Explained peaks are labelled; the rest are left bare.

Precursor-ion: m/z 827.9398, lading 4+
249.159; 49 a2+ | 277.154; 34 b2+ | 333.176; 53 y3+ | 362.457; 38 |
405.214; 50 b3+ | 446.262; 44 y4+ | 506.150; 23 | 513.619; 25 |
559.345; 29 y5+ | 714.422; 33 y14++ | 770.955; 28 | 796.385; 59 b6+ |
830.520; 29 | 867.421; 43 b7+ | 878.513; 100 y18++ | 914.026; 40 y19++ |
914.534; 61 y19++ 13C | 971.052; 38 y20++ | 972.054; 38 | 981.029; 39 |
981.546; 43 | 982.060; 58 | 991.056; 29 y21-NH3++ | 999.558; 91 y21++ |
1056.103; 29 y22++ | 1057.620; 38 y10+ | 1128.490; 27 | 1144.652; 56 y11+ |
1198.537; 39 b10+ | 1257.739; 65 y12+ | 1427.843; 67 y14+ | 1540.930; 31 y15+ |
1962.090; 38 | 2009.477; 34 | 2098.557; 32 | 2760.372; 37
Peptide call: LYQVEYAMEAIGNAGSAIGILSKDGVVLIGEK (0.99)
Formula: C148H242N36O47S | Source protein: Proteasome subunit alpha type-4-A (PAC1, O81148) | Precursor neutral mass: 3307.730 Da | Residues whose order the peaks leave open: L1-Y2, V4-Y6, M8-A10, G15-A17, G19-I20, K23-V27, G30-K32

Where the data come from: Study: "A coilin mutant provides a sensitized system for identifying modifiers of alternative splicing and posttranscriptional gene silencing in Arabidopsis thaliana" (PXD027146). The sample material stems from Arabidopsis thaliana. enzyme=trypsin. Spectra were recorded on Q Exactive using HCD fragmentation.